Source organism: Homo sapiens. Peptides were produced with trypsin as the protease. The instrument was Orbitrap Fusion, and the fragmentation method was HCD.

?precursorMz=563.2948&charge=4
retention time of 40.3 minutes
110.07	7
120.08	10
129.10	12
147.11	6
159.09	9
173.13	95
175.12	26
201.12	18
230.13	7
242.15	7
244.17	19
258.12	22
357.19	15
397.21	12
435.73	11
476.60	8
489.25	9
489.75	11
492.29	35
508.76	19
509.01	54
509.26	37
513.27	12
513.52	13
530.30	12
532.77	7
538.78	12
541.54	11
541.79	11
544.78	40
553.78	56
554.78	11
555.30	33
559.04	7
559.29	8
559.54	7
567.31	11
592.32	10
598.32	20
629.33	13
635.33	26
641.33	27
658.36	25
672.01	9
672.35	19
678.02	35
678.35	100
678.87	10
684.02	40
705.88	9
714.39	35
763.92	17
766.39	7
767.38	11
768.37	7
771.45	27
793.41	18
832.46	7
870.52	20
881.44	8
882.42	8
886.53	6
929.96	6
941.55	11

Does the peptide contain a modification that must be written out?
No modifications to list.

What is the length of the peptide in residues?
Peptide length = 19 residues.

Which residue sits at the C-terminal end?
Arginine, symbol R.

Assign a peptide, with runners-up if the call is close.
SLQEEHVAVAQLREEAERR (secure)

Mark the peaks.
110.07: imm(H)
173.13: a2
175.12: y1
201.12: b2
242.15: internal AVA
476.60: y12³⁺
513.27: y17⁴⁺
513.52: y17⁴⁺ 13C
532.77: b10²⁺
541.54: y18⁴⁺
541.79: y18⁴⁺ 13C
555.30: y14³⁺
559.04: precursor-NH3⁴⁺
559.29: precursor-NH3⁴⁺ 13C
559.54: precursor-NH3⁴⁺ 13C2
598.32: y15³⁺
629.33: y10²⁺
641.33: y16³⁺
678.87: y11²⁺
684.02: y17³⁺
705.88: y12-NH3²⁺
714.39: y12²⁺
763.92: y13²⁺
832.46: y14²⁺